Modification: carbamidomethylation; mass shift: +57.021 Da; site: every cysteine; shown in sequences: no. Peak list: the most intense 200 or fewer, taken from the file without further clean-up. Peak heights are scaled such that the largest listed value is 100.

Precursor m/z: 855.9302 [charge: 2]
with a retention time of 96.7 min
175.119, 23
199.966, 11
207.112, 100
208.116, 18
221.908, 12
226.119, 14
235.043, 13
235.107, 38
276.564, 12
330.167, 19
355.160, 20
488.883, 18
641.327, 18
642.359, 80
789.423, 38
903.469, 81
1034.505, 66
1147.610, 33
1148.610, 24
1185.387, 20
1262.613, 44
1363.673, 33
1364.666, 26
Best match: SFLTDLMNFPEQIR
Posterior probability: 0.99
Formula: C77H119N19O23S; Calculated monoisotopic mass: 1709.8447 Da; Bond coverage: 9 of 13; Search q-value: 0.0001; Measured neutral mass: 1709.846 Da; Order not fixed by the main ion series: S1-F2, P10-I13
Fragment matches: 175.119 = y1; 642.359 = y5; 789.423 = y6; 903.469 = y7; 1034.505 = y8; 1147.610 = y9; 1262.613 = y10; 1363.673 = y11; 235.107 = b2; 207.112 = a2; 330.167 = int LTD; 355.160 = int PEQ; 208.116 = a2 isotope; 1148.610 = y9 isotope; 1364.666 = y11 isotope

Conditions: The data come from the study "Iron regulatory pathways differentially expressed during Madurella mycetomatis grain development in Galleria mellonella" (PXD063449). Sample source (organism): Madurella mycetomatis. Sample conditions: strain: MM55; material: mycelia; treatment: iron limitation; time: 7 days; medium: iron-deplete yeast nitrogen base with glucose and glutamine, pH 6.5; extract: SDS lysate, FASP tryptic digest. Protease used: trypsin. Note that the data were acquired on Q Exactive with HCD fragmentation.